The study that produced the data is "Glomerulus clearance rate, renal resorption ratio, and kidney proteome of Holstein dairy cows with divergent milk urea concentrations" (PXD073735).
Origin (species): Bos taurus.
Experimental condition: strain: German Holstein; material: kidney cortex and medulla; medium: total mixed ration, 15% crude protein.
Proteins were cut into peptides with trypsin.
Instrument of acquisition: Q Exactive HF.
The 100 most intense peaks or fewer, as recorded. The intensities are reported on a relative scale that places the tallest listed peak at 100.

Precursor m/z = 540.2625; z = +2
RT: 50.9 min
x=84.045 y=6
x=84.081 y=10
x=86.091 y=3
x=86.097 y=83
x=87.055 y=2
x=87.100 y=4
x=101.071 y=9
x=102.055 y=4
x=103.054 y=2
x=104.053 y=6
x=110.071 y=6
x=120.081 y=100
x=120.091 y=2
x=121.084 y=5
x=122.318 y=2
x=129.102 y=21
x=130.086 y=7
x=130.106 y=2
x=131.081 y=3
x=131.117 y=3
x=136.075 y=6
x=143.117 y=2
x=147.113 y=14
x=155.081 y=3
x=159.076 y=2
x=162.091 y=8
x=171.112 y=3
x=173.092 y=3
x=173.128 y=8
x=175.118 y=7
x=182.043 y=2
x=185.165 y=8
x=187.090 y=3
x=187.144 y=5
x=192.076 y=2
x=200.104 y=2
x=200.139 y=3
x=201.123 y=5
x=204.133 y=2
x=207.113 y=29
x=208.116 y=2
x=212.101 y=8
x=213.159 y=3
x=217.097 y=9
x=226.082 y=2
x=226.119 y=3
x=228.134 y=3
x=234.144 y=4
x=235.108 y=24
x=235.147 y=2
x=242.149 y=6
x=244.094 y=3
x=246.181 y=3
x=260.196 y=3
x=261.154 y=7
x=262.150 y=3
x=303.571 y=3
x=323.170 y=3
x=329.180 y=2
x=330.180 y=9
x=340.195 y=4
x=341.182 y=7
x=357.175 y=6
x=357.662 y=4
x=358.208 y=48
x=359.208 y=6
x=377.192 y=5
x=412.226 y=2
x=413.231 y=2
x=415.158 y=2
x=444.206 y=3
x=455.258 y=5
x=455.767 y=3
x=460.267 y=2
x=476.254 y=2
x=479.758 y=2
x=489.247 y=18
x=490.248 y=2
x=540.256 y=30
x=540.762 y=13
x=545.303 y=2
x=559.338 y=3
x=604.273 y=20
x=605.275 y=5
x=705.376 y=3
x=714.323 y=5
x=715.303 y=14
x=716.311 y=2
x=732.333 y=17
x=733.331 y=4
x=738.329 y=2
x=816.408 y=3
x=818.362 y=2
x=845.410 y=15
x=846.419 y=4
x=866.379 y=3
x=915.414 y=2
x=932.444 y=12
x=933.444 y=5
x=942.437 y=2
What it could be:
1. FSLQDMPNK	high, 99%
Modifications: none | Formula: C47H74N12O15S | Share of listed intensity explained: 74% | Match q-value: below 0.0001 | Protein match: UDP-glucose 6-dehydrogenase (UGDH, P12378) | Species: Bos taurus | Observed mass: 1078.510 Da | Order not shown by the fragments: none
Marked peaks: 84.05 Q-NH3 immonium; 84.08 K-NH3 immonium; 86.10 L/I immonium; 87.06 N immonium; 87.10 L/I immonium iso1; 101.07 Q immonium; 104.05 M immonium; 120.08 F immonium; 121.08 F immonium iso1; 129.10 y1-H2O; 130.09 y1-NH3; 130.11 y1-H2O iso1; 147.11 y1; 173.13 int(SL-CO); 201.12 int(SL); 207.11 a2; 208.12 a2 iso1; 212.10 int(PN); 217.10 b2-H2O; 235.11 b2; 242.15 int(LQ); 244.09 int(QD); 261.15 y2; 329.18 int(SLQ); 330.18 b3-H2O; 340.20 y3-H2O; 341.18 y3-NH3; 357.18 int(LQD); 357.66 y6-H2O++; 358.21 y3; 359.21 y3 iso1; 444.21 int(SLQD); 476.25 b4; 489.25 y4; 490.25 y4 iso1; 604.27 y5; 605.28 y5 iso1; 714.32 y6-H2O; 715.30 y6-NH3; 716.31 y6-NH3 iso1; 732.33 y6; 733.33 y6 iso1; 845.41 y7; 846.42 y7 iso1; 915.41 b8-H2O; 932.44 y8; 933.44 y8 iso1